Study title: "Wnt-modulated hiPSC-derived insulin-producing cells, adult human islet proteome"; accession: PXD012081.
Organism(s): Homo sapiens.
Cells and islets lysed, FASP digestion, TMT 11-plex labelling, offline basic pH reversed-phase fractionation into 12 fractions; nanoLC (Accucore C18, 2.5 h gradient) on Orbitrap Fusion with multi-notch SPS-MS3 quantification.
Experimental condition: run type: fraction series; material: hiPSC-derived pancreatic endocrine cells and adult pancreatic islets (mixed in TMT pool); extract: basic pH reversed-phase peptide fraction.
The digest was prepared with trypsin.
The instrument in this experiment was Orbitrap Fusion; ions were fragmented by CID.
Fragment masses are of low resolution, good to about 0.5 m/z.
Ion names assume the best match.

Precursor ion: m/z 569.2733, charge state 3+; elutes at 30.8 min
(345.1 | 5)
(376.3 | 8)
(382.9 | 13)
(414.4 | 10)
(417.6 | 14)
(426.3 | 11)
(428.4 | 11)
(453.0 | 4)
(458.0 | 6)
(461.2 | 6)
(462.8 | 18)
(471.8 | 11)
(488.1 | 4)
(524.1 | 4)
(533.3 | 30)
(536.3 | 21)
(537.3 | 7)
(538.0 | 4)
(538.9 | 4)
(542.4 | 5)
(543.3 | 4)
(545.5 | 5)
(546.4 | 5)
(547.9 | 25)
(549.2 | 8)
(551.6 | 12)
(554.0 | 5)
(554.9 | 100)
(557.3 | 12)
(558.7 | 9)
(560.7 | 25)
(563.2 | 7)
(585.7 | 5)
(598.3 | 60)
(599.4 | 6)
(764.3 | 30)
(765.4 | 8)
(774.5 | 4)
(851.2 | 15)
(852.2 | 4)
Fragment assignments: y1+ at 376.3; y2+ at 536.3; y4+ at 764.3; y4++ at 382.9; y5++ at 426.3; y7++ at 554.9; b2+ at 461.2; b3+ at 598.3; b5++ at 428.4; b6++ at 471.8; b8++ at 585.7; b6-H2O++ at 462.8; y2+ iso1 at 537.3; b3+ iso1 at 599.4; y4+ iso1 at 765.4
Top candidate: [TMT6plex]-AC[Carbamidomethyl]HPC[Carbamidomethyl]SPMC[Carbamidomethyl]K[TMT6plex]
P(correct): 99%
Elemental formula: C64[13C]8H118N18[15N]2O19S4; Bond coverage: 6 of 9; Protein: Receptor tyrosine-protein kinase erbB-2 (ERBB2, P04626); Location: 191-200; Organism: Homo sapiens